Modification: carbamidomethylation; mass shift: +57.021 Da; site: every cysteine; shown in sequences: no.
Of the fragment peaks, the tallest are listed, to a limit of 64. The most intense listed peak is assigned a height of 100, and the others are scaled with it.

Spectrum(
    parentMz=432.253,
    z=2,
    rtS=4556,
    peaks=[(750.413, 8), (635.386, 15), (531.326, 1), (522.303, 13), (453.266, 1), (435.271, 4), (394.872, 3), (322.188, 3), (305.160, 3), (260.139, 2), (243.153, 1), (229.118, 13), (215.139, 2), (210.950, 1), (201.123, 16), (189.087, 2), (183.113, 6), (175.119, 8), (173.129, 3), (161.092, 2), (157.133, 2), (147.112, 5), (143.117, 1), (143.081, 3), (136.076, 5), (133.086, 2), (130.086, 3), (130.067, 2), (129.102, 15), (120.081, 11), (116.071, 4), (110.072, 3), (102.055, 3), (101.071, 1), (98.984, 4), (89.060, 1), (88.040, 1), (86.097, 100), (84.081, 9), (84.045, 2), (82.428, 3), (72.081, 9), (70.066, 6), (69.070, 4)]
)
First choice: IDLSLFR, 0.99
Elemental formula: C40H66N10O11 | Monoisotopic mass: 862.4913 Da | Bond coverage: 6 of 6 | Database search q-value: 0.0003 | Protein's organism: Nasonia vitripennis
Peak annotations: Imm-L/I 86.097 | Imm-D 88.040 | Imm-F 120.081 | y1 175.119 | a2 201.123 | b2 229.118 | y2-17 305.160 | y2 322.188 | y3 435.271 | y4 522.303 | y5 635.386 | y6 750.413

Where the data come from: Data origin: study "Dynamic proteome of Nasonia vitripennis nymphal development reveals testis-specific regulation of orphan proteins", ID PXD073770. The analysed material came from Nasonia vitripennis. Digestion protease: trypsin. The experiment used Q Exactive HF as its mass spectrometer.